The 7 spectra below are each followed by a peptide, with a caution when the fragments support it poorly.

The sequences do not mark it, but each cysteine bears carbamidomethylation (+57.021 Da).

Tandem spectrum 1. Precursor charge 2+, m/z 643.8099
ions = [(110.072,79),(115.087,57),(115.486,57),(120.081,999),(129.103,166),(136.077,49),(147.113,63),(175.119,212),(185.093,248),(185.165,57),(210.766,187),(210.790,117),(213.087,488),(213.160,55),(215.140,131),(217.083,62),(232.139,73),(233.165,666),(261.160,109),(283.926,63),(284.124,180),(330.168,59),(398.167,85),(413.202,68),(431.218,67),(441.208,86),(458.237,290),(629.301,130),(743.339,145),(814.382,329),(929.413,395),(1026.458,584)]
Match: FIPDANGNPGER
Reliability: 99%
Mods: none
Cleavages seen: 7 of 11
Order not fixed by the main ion series: F1-I2, G7-N8, P9-E11
Fragment annotation: 120.081 [imm F]; 233.165 [a2]; 1026.458 [y10]; 213.087 [int. PD]; 929.413 [y9]; 814.382 [y8]; 458.237 [y4]; 185.093 [int. PD-CO]; 175.119 [y1]; 284.124 [int. PDA]; 743.339 [y7]; 629.301 [y6]; 261.160 [b2]; 441.208 [y4-NH3]; 398.167 [int. PDAN]

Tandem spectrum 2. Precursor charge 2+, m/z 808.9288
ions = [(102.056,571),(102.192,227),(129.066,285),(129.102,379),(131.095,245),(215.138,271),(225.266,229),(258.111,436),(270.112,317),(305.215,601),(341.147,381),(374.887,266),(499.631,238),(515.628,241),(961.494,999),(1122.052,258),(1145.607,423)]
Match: AGETLAISGLVNADASK
Reliability: 90%
Mods: none
Cleavages seen: 4 of 16
Order not fixed by the main ion series: A1-G2, T4-L5, A6-I7, S8-K17
Fragment annotation: 961.494 [y10]; 102.056 [imm E]; 258.111 [b3]; 1145.607 [y12]; 341.147 [b4-H2O]; 129.102 [y1-H2O]; 129.066 [b2]

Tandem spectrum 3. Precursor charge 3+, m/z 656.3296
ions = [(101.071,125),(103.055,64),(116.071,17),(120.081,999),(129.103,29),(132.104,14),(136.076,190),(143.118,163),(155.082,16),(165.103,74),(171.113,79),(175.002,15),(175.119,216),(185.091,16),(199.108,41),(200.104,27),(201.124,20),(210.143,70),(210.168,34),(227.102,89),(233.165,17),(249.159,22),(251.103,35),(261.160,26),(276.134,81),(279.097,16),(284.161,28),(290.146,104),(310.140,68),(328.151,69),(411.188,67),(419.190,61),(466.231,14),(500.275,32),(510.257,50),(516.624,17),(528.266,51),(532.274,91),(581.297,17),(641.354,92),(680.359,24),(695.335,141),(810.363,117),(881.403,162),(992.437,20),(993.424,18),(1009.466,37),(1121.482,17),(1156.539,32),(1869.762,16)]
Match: VAPETTVLFQADYLEDR
Reliability: 99%
Mods: none
Cleavages seen: 10 of 16
Order not fixed by the main ion series: V1-A2, P3-L8
Fragment annotation: 120.081 [imm F]; 175.119 [y1]; 136.076 [imm Y]; 143.118 [a2]; 881.403 [y7]; 695.335 [y5]; 101.071 [imm Q]; 810.363 [y6]; 290.146 [y2]; 641.354 [int. PETTVL]; 532.274 [y4]; 227.102 [int. PE]; 276.134 [int. FQ]; 171.113 [b2]; 328.151 [int. PET]; 310.140 [int. PET-H2O]; 419.190 [y3]; 528.266 [int. PETTV]; 199.108 [int. PE-CO]; 1009.466 [y8]; 251.103 [int. DY-CO]; 1156.539 [y9]; 200.104 [int. QA]; 261.160 [int. LF]; 680.359 [b7-H2O]; 992.437 [y8-NH3]; 201.124 [int. TV]; 233.165 [int. LF-CO]; 581.297 [b6-H2O]; 279.097 [int. DY]

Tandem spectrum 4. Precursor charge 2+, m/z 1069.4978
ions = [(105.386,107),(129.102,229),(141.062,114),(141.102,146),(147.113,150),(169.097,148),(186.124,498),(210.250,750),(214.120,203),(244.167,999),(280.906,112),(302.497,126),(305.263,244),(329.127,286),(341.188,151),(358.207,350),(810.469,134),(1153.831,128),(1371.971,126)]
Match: NVPACLSCHGAAGNSAAAANPK
Reliability: 60%
Fragment annotation: 244.167 [y2]; 186.124 [a2]; 358.207 [y3]; 329.127 [int. PAC]; 129.102 [y1-H2O]; 214.120 [b2]; 341.188 [y3-NH3]; 147.113 [y1]; 169.097 [int. PA]; 141.102 [int. PA-CO]

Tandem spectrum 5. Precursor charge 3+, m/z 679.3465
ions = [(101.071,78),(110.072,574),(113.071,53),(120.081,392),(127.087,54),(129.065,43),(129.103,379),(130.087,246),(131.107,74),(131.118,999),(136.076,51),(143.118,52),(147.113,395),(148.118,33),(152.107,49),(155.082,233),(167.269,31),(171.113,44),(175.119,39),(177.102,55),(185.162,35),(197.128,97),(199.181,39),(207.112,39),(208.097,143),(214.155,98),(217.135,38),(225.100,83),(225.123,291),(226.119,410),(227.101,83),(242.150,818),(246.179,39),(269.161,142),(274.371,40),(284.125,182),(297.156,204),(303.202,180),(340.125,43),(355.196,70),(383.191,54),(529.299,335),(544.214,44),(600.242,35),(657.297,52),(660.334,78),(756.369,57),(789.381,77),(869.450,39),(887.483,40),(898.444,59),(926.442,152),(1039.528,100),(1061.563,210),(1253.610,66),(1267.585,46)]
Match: LQLGFSHDVIHEMPEGVK
Reliability: 99%
Mods: none
Cleavages seen: 11 of 17
Order not fixed by the main ion series: L1-Q2, L3-H7, P14-E15
Fragment annotation: 242.150 [b2]; 110.072 [imm H]; 147.113 [y1]; 120.081 [imm F]; 129.103 [y1-H2O]; 529.299 [y5]; 225.123 [b2-NH3]; 130.087 [y1-NH3]; 284.125 [int. PEG]; 303.202 [y3]; 926.442 [y8]; 1039.528 [y9]; 214.155 [a2]; 225.100 [int. SH]; 227.101 [int. PE]; 660.334 [y6]; 101.071 [imm Q]; 789.381 [y7]; 1253.610 [y11]; 898.444 [b8]; 383.191 [int. PEGV]; 143.118 [int. LG-CO]; 152.107 [y3++]; 171.113 [int. LG]; 340.125 [int. SHD]; 246.179 [y2]; 148.118 [y1 isotope]

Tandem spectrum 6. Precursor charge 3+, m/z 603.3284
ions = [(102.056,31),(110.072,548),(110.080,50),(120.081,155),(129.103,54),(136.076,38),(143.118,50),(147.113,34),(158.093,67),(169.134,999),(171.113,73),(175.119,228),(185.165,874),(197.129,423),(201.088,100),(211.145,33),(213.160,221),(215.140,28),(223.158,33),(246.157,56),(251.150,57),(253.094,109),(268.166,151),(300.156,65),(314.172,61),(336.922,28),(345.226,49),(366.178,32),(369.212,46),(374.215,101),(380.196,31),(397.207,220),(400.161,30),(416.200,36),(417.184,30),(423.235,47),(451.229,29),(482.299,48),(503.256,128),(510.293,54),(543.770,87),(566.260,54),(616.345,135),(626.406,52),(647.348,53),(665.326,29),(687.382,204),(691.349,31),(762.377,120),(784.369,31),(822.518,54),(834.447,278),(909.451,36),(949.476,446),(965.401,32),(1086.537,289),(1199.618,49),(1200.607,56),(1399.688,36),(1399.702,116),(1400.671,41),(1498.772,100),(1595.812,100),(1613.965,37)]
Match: VLPVAELHDFALEQAR
Reliability: 99%
Mods: none
Cleavages seen: 13 of 15
Order not fixed by the main ion series: V1-L2, A5-E6
Fragment annotation: 169.134 [int. PV-CO]; 185.165 [a2]; 110.072 [imm H]; 949.476 [y8]; 197.129 [int. PV]; 1086.537 [y9]; 834.447 [y7]; 175.119 [y1]; 213.160 [b2]; 397.207 [int. PVAE]; 687.382 [y6]; 120.081 [imm F]; 268.166 [int. PVA]; 616.345 [y5]; 503.256 [y4]; 1399.702 [y12]; 253.094 [int. HD]; 374.215 [y3]; 1498.772 [y13]; 1595.812 [y14]; 201.088 [int. AE]; 543.770 [y9++]; 171.113 [int. VA]; 158.093 [y1-NH3]; 300.156 [int. VAE]; 314.172 [int. AEL]; 251.150 [int. LH]; 246.157 [y2]; 510.293 [int. PVAEL]; 647.348 [int. PVAELH]; 143.118 [int. VA-CO]; 1199.618 [y10]; 223.158 [int. LH-CO]; 211.145 [int. LP]; 366.178 [int. LHD]; 380.196 [int. ELH]; 102.056 [imm E]; 691.349 [y12-H2O++]; 400.161 [int. HDF]; 451.229 [int. AELH]

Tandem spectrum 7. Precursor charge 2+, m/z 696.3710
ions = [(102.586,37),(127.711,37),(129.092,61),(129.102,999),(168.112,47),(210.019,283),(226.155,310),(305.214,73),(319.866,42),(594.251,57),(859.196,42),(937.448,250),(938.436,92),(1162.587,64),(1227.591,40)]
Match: KTPKPFVTACDK
Reliability: 90%
Mods: only the fixed ones
Cleavages seen: 3 of 11
Order not fixed by the main ion series: K1-T2, P3-K4, P5-V7, T8-K12
Fragment annotation: 129.102 [y1-H2O]; 937.448 [y8]; 1162.587 [y10]; 594.251 [y5]

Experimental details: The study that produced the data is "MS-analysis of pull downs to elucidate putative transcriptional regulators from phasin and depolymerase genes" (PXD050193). The sample was prepared from Cupriavidus necator H16. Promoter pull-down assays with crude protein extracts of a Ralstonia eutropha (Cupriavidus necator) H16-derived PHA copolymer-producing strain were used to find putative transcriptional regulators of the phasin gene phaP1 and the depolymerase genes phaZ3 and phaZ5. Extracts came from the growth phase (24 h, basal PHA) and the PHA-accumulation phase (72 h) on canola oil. The protease here was trypsin. Measurements were performed with Q Exactive HF as the instrument. Multiply charged fragments may be listed at their singly charged m/z, since the data were charge-deconvoluted.